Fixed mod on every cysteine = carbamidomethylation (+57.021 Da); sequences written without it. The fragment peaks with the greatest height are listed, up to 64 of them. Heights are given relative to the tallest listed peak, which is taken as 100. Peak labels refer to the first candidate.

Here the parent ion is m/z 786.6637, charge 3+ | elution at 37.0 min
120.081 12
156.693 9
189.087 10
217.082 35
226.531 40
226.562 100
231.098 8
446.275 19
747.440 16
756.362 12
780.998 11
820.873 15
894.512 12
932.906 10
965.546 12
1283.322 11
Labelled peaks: 446.275 [y_5] | 747.440 [y_8] | 894.512 [y_9] | 965.546 [y_10] | 217.082 [b_2] | 189.087 [a_2] | 780.998 [p-NH3+++] | 120.081 [imm(F)]
Likeliest peptide: TDEDEEEGEEDDAFTTVGKGGK
P(correct): 0.60
Measured neutral mass: 2356.969 Da

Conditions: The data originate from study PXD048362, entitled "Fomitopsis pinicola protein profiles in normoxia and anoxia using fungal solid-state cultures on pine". Material from Fomitopsis pinicola was analysed. Proteins were digested with trypsin. These spectra were measured on Orbitrap Exploris 480.